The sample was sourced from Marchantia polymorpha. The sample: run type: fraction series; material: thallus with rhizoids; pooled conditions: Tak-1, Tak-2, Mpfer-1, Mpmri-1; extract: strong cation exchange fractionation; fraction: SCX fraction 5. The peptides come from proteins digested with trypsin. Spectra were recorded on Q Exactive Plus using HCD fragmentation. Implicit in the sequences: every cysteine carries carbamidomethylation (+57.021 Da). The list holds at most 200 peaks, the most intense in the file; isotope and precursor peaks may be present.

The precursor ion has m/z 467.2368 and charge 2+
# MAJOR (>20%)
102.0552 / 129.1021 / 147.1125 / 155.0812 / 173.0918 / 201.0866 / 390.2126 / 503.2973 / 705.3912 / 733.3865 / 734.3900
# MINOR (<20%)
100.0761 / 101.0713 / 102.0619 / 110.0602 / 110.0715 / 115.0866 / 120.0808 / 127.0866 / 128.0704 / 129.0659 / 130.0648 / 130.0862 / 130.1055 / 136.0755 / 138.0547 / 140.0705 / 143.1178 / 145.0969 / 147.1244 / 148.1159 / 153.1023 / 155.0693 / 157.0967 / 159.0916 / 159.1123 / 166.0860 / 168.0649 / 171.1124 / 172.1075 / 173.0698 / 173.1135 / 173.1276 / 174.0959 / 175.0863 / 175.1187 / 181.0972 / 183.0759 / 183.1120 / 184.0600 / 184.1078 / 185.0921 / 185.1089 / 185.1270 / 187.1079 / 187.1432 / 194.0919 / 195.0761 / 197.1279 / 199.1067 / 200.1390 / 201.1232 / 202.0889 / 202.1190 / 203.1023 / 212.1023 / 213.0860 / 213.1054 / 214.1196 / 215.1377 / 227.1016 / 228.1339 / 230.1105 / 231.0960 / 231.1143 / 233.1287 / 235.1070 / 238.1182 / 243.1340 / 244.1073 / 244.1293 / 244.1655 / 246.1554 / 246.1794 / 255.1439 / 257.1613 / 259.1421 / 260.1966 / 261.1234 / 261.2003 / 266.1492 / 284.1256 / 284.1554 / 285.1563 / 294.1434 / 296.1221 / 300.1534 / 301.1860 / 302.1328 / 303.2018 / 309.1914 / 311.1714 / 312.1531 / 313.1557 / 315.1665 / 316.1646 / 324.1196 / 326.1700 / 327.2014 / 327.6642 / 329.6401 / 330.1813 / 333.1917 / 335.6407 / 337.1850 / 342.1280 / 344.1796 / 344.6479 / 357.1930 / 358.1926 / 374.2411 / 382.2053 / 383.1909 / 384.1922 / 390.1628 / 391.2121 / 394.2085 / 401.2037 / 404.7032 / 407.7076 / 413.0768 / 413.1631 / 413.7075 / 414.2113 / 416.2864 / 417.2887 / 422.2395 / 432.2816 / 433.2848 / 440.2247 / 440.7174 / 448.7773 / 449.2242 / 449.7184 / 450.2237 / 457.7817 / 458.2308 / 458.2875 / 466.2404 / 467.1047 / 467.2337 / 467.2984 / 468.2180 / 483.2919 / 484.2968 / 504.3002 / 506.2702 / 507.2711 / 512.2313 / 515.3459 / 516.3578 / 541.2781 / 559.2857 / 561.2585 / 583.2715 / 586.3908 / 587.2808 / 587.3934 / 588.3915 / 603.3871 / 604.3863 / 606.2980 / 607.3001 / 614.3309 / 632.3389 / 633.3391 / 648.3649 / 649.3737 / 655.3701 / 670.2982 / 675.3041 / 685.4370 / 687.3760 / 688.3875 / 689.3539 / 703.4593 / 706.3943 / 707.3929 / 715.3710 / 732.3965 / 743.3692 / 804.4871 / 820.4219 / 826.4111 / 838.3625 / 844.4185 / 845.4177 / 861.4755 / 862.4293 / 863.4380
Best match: AETELGWK (confidence 99%)
Modified residues: none
Chemical formula: C42H64N10O14
Calculated monoisotopic mass: 932.4603 Da
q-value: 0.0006
Residues the ladder does not order: none
Ion assignments:
a2: 173.0918
y6: 733.3865
b2: 201.0866
y1: 147.1125
y3: 390.2126
y4: 503.2973
immonium E: 102.0552
y1-H2O: 129.1021
y6 isotope: 734.3900
y1-NH3: 130.0862
y5: 632.3389
y2: 333.1917
y7-H2O: 844.4185
immonium W: 159.0916
y7: 862.4293
int ET: 231.0960
precursor-H2O²⁺: 458.2308
int ET-H2O: 213.0860
int EL-CO: 215.1377
int LG-CO: 143.1178
y4 isotope: 504.3002
int TELG: 401.2037
a2 isotope: 174.0959
b3-H2O: 284.1256
y5-H2O: 614.3309
y3 isotope: 391.2121
int ET-CO: 203.1023
y6-H2O: 715.3710
int LG: 171.1124
int GW: 244.1073
int TEL: 344.1796
precursor²⁺: 467.2337
y5 isotope: 633.3391
y1 isotope: 148.1159
b3: 302.1328
y7 isotope: 863.4380
int LGW: 357.1930
b4-H2O: 413.1631
y7-H2O isotope: 845.4177
y1-H2O isotope: 130.1055
b2-H2O: 183.0759
b2 isotope: 202.0889
int TEL-H2O: 326.1700
int EL: 243.1340
int ELG: 300.1534
b6-H2O: 583.2715
y2-NH3: 316.1646